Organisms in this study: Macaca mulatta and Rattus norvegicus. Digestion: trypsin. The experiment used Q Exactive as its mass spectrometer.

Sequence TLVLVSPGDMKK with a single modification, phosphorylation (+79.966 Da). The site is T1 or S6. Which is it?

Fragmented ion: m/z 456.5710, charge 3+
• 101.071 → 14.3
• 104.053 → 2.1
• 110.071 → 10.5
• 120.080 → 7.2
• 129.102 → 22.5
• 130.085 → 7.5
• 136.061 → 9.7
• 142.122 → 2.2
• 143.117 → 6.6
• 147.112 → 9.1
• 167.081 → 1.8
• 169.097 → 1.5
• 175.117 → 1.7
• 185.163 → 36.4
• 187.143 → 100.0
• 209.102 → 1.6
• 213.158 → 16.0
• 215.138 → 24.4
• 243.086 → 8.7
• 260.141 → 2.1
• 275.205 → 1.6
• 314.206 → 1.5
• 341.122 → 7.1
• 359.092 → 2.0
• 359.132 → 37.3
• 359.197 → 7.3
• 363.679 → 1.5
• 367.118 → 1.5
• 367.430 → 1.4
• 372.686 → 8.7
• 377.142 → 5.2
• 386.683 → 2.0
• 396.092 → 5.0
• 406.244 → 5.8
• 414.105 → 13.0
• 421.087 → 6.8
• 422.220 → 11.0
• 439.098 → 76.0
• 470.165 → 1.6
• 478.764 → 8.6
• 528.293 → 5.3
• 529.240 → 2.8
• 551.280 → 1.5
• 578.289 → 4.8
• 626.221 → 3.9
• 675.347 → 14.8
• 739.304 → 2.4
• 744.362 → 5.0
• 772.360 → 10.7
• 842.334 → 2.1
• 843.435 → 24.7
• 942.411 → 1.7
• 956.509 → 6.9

The site of modification is S6; the peptide is TLVLVS[Phospho]PGDMKK. The observation of b2 at 215.138, b3 at 314.206 and y7 at 842.334 is consistent with S6 and inconsistent with T1.

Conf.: 99%
Peak annotations: 104.05 imm M, 129.10 y1-H2O, 130.09 y1-NH3, 147.11 y1, 185.16 int LV-CO, 187.14 a2, 213.16 int LV, 215.14 b2, 260.14 int MK, 275.21 y2, 314.21 b3, 372.69 y7-H3PO4^2, 406.24 y3, 422.22 y8-H3PO4^2, 478.76 y9-H3PO4^2, 528.29 y10-H3PO4^2, 529.24 int PGDMK, 578.29 y5, 675.35 y6, 744.36 y7-H3PO4, 842.33 y7, 843.44 y8-H3PO4, 956.51 y9-H3PO4